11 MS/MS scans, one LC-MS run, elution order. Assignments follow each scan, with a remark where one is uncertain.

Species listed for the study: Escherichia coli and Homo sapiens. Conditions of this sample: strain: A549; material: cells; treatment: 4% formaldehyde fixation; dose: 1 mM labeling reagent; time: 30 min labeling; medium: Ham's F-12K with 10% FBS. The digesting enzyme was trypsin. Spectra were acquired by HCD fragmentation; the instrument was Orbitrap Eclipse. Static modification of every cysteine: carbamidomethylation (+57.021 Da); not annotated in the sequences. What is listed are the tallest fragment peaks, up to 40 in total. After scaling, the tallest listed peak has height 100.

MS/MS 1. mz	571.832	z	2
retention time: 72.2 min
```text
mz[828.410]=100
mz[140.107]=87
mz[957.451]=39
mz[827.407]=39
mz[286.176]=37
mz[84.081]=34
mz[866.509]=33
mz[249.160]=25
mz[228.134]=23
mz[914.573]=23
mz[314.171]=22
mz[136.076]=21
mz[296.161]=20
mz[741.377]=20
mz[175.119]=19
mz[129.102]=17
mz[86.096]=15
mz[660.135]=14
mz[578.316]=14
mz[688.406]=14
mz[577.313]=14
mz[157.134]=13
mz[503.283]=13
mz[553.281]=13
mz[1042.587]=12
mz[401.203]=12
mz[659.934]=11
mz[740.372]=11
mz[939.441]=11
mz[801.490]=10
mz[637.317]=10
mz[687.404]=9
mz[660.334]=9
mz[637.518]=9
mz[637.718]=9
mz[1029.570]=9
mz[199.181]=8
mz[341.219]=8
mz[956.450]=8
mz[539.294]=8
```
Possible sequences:
1) LYGDLK[+56.0262]HLK | 0.35
Fragment annotation:
y7 866.509
y8 1029.570
y1-H2O 129.102
a2 249.160
imm K-NH3 84.081
imm L/I 86.096
imm Y 136.076

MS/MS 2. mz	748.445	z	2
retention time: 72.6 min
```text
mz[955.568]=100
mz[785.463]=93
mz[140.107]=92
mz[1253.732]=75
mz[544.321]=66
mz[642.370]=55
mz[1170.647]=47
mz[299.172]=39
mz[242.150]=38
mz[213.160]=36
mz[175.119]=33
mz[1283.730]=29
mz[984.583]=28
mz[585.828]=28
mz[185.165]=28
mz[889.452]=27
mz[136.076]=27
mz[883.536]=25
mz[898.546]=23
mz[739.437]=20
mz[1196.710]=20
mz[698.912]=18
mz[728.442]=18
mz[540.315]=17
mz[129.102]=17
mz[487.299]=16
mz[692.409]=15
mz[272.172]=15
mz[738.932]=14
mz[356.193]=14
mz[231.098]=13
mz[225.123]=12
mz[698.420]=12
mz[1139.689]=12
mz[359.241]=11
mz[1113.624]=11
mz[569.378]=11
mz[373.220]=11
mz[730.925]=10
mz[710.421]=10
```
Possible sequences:
1) VLLGETGKEK[+56.0262]LPR | 0.85
PTMs: propionylation on K10; Chemical formula: C67H118N18O20; Calculated monoisotopic mass: 1494.8770 Da; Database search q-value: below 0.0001
Fragment annotation:
y1 175.119
y2 272.172
y4 569.378
y5 698.420
y7 883.536
y8 984.583
y9 1113.624
y10 1170.647
y10++ 585.828
y11 1283.730
y11++ 642.370
y12++ 698.912
b2 213.160
a2 185.165
prec-H2O++ 739.437

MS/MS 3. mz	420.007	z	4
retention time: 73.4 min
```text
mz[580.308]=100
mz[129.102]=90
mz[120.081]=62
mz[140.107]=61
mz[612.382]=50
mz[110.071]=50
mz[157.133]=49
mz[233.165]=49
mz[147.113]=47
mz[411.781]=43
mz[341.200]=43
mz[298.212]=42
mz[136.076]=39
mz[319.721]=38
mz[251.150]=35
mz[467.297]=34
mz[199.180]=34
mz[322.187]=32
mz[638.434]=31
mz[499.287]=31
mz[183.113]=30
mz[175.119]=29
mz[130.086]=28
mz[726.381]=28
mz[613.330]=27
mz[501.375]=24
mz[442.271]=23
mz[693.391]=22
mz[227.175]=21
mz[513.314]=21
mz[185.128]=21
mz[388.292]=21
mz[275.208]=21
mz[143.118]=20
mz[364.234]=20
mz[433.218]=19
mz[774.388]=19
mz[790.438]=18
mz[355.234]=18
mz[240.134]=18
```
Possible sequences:
1) LK[+56.0262]GSGNLEAIHIIKK | 0.75
Fragment annotation:
y1 147.113
y2 275.208
y3 388.292
y4 501.375
y5 638.434
y5++ 319.721
y7++ 411.781
b2 298.212
b3 355.234
b4 442.271
b5 499.287
b6 613.330
y1-H2O 129.102
y1-NH3 130.086
y8-H2O++ 467.297
b11-NH3++ 580.308
b13-NH3++ 693.391
internal AI-CO 157.133
internal AI 185.128
internal II-CO 199.180
internal II 227.175
internal IH 251.150
internal AIH 322.187
internal IHI 364.234
imm H 110.071

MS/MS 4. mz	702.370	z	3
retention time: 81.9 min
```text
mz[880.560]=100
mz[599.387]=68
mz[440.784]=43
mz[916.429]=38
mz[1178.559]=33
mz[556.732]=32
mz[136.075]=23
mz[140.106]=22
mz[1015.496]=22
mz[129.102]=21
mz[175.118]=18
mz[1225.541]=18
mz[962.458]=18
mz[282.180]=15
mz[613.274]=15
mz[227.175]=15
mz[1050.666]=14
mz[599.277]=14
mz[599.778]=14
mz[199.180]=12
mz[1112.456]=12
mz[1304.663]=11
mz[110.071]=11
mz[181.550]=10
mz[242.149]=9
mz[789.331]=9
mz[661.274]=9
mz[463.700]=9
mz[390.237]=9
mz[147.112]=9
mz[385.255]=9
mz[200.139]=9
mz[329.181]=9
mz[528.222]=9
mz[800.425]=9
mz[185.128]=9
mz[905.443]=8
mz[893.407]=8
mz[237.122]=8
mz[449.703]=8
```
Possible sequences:
1) YTCHVQHEGLPK[+56.0262]PLTLR | 0.90
PTMs: propionylation on K12; Chemical formula: C94H149N27O26S; Calculated monoisotopic mass: 2104.0888 Da; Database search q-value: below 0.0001
Fragment annotation:
y1 175.118
y5 599.387
y7 880.560
y7++ 440.784
y9 1050.666
b5 661.274
b6 789.331
b7++ 463.700
b8++ 528.222
b9 1112.456
b9++ 556.732
b10 1225.541
b10++ 613.274
a2 237.122
internal PK[+56.0262] 282.180
imm H 110.071
imm Y 136.075

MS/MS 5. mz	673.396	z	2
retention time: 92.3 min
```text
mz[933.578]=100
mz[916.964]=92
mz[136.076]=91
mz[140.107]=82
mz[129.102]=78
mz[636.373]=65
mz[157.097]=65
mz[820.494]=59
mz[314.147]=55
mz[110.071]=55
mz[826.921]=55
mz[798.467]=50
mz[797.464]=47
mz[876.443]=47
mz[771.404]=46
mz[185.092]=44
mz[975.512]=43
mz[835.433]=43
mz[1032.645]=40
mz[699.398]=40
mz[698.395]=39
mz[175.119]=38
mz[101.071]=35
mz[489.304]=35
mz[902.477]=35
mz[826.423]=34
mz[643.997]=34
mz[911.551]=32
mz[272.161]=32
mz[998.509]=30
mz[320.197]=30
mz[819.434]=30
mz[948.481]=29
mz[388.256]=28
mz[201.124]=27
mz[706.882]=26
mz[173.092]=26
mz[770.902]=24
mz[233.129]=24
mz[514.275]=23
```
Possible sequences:
1) ANQVLK[+56.0262]FTK[+56.0262]GK | 0.90
PTMs: propionylation on K6 and propionylation on K9; Chemical formula: C62H104N16O17; Calculated monoisotopic mass: 1344.7765 Da; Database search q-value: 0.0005
Fragment annotation:
y3 388.256
y4 489.304
y5 636.373
y6 820.494
y7 933.578
y8 1032.645
b3 314.147
y1-H2O 129.102
imm Q 101.071

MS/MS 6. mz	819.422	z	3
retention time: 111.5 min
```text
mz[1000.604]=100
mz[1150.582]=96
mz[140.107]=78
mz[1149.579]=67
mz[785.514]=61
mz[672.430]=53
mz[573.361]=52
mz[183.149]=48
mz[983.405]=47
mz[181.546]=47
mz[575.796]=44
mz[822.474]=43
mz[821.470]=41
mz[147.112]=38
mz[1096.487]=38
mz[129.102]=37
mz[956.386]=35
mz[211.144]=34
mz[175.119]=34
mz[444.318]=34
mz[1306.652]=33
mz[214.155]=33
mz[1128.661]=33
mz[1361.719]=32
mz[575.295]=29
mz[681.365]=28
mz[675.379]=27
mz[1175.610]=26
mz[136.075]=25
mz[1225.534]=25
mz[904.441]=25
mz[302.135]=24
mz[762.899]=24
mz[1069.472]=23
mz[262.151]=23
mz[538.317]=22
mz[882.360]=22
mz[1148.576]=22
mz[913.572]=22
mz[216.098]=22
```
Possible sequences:
1) QLDDKDEEINQQSQLVEK[+56.0262]LK | 0.40
Fragment annotation:
y1 147.112
y3 444.318
y4 573.361
y5 672.430
y6 785.514
y7 913.572
y8 1000.604
y9 1128.661
y1-H2O 129.102
b8-NH3 956.386
b9-NH3 1069.472
a2 214.155

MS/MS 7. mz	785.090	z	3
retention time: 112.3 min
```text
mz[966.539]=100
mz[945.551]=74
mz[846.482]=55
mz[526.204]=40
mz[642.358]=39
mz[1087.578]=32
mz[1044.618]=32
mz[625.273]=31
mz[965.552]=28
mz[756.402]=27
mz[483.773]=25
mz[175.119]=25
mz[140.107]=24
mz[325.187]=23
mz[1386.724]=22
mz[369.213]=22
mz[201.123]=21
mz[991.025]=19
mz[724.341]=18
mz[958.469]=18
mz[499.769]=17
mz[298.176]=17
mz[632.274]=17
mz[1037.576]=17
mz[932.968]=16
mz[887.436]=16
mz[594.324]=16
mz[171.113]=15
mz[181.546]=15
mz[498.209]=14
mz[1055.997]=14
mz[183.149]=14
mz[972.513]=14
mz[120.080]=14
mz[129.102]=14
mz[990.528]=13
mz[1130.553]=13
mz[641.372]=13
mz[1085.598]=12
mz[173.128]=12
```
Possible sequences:
1) VAPEEHPTLLTEAPLNPK[+56.0262]ANR | 0.35
Fragment annotation:
y1 175.119
y5 641.372
y8 965.552
b2 171.113
b10 1087.578

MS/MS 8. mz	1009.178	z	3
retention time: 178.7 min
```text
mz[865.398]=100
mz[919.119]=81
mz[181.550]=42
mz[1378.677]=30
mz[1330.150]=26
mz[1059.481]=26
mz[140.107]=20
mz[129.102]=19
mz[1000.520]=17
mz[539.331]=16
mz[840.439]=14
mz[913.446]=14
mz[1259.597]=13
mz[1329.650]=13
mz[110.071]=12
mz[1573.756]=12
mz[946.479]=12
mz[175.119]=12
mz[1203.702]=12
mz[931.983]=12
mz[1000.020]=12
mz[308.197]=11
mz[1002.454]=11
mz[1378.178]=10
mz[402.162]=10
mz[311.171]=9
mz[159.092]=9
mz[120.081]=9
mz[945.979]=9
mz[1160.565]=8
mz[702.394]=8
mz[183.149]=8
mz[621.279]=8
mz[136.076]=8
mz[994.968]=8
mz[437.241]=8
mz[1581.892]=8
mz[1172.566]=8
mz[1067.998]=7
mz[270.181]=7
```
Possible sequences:
1) VGLPPLEK[+56.0262]FNNWGGSLSLGHPFGATGCR selected as M+1 | 0.40
Fragment annotation:
y1 175.119
y6 621.279
y8 865.398
y9 1002.454
y10 1059.481
y11 1172.566
y12 1259.597
y16 1573.756
y20++ 1067.998
y24++ 1329.650
y25++ 1378.178
y25+++ 919.119
b3 270.181
a2 129.102
internal LPP 308.197
internal PPLE 437.241
imm H 110.071
imm F 120.081
imm W 159.092
y24++ M+1 1330.150
y25++ M+1 1378.677

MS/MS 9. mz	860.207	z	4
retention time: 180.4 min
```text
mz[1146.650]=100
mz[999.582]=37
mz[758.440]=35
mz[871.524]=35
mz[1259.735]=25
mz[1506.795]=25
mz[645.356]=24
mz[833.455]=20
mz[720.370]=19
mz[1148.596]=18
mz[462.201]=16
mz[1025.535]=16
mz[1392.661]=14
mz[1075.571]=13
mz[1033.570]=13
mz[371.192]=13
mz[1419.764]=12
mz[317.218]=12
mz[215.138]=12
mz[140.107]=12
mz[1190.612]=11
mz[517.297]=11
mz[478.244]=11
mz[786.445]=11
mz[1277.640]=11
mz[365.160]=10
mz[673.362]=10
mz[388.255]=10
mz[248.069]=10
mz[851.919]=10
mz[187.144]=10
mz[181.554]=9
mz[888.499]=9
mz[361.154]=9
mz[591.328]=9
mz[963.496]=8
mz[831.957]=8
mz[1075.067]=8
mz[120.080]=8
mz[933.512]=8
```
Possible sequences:
1) AVYQARPQLHK[+56.0262]NTVLCNVVEQFLQADLAR | 0.25
Fragment annotation:
y6 673.362
y7 786.445
y8 933.512
y10 1190.612
b14++ 831.957
b15++ 888.499
b17++ 1025.535
b18++ 1075.067
imm F 120.080
b18++ M+1 1075.571

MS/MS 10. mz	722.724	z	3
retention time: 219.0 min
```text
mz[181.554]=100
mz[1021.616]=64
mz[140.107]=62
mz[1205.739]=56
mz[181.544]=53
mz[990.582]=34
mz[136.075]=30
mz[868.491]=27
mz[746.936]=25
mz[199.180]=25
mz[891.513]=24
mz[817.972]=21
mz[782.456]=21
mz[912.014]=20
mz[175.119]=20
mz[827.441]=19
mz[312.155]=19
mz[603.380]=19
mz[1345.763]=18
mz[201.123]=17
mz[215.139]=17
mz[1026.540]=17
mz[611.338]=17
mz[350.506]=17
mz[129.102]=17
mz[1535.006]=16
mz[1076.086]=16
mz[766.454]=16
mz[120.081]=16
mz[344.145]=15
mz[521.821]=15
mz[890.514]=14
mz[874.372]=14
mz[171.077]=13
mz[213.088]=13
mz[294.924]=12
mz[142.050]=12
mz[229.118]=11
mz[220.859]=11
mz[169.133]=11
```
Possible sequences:
1) DDISTAAGMVK[+56.0262]GVVDHLLLR | 0.40
Fragment annotation:
y1 175.119
y6 766.454
y9 1021.616
y10 1205.739
y13++ 746.936
y14++ 782.456
y15++ 817.972
y16++ 868.491
y17++ 912.014
b3 344.145

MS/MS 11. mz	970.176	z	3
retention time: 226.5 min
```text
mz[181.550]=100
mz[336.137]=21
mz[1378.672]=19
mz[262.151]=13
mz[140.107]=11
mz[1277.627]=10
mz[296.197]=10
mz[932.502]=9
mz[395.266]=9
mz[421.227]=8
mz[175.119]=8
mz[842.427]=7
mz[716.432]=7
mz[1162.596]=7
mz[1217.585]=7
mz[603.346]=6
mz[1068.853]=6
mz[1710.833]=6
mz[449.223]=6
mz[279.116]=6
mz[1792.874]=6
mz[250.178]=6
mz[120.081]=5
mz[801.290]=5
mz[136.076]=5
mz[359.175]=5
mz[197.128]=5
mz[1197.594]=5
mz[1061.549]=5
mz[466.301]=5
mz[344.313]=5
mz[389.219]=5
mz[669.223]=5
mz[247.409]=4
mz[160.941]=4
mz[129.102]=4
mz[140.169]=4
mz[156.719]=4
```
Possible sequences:
1) MFGIPVVVAVNAFK[+56.0262]TDTESELDLISR selected as M+1 | 0.40
Fragment annotation:
y1 175.119
y2 262.151
y5 603.346
y6 716.432
y8 932.502
y9 1061.549
y10 1162.596
y11 1277.627
y12 1378.672
b2 279.116
b3 336.137
b4 449.223
a4 421.227
internal PVV 296.197
internal PVVV 395.266
internal PVVVA 466.301
imm F 120.081